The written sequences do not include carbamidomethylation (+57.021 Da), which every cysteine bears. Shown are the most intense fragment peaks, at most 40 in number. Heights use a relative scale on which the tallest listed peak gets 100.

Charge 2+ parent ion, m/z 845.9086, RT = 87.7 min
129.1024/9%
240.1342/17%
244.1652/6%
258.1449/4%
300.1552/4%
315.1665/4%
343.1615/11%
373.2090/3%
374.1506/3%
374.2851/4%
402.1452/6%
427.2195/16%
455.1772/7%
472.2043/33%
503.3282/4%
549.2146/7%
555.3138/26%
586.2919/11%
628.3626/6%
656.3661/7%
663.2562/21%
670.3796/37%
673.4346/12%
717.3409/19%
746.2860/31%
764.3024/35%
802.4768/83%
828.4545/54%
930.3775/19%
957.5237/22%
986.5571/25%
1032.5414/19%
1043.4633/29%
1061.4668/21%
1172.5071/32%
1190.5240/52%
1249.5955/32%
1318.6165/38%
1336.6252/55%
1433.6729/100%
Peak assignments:
244.1652 y(2) +KP
373.2090 y(3) +E
670.3796 y(6) +PSI
1032.5414 y(9) +FNT
1249.5955 y(11) +GC
1336.6252 y(12) +S
1433.6729 y(13) +P
717.3409 y(13)++
258.1449 b(2) +[Carbamyl]-TL
1318.6165 b(12)
555.3138 y(5)-H2O
240.1342 b(2)-H2O
402.1452 internal PSGC
427.2195 internal PSIE
549.2146 internal PSGCF
663.2562 internal PSGCFN
Candidate peptides:
1. [Carbamyl]-TLPSGCFNTPSIEKP (prob. 75%)
2. something else (prob. 25%)
Neutral mass: 1689.803 Da

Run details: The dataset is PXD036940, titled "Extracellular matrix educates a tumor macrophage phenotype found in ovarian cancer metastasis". The biological material was derived from Homo sapiens. Decellularized tissue sections; ECM enriched, solubilized in 8 M urea, reduced, alkylated, Lys-C and trypsin digested; label-free nanoUPLC-MS/MS (Orbitrap), Mascot search. The sample: clinical group: ovarian cancer metastasis; extract: ECM enrichment, urea solubilization, trypsin digest. The proteins had been digested by trypsin. MS used: Q Exactive.